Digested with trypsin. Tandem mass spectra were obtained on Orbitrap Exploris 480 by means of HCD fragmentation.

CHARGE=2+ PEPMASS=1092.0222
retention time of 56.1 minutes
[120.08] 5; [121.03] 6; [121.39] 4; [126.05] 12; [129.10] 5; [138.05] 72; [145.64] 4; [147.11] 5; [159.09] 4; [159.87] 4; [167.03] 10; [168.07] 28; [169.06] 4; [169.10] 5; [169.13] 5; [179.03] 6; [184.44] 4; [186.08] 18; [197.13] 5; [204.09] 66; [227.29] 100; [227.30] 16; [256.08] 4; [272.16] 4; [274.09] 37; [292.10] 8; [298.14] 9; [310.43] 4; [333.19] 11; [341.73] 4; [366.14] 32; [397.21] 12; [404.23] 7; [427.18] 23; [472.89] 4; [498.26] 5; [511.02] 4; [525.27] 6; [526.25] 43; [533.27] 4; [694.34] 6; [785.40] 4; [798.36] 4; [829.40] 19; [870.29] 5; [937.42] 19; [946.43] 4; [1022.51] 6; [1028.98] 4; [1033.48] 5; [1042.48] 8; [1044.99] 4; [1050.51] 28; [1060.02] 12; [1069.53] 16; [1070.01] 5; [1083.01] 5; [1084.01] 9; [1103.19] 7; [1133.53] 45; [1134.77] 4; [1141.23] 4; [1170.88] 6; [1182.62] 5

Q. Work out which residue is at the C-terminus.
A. Lysine (K).

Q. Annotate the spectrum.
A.
1133.53 → y_9
526.25 → b_5
1050.51 → b_10
427.18 → int(PAEE)
937.42 → b_9
829.40 → y_14^2+
1069.53 → y_9-CH4SO
1060.02 → parent-CH4SO^2+
397.21 → b_4
333.19 → y_2
298.14 → int(PAE)
1042.48 → y_18^2+
404.23 → y_3
525.27 → int(PANEL)
1022.51 → a_10
694.34 → b_7
197.13 → b_2
1083.01 → parent-H2O^2+
1182.62 → y_10-CH4SO
169.13 → a_2
498.26 → a_5
129.10 → y_1-H2O
147.11 → y_1
1033.48 → b_10-NH3
533.27 → y_4
159.09 → imm(W)

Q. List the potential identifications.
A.
#1 VPAEEPANELPM[+15.9949]NEIEAWK, 0.99

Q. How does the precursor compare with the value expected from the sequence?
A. Expected m/z 1092.0199; deviation +2.1 ppm.

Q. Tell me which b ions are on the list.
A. b2, b4, b5, b7, b9 and b10.

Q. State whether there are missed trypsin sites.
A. Zero.

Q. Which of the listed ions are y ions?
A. y1, y2, y3, y4, y9, y14 and y18.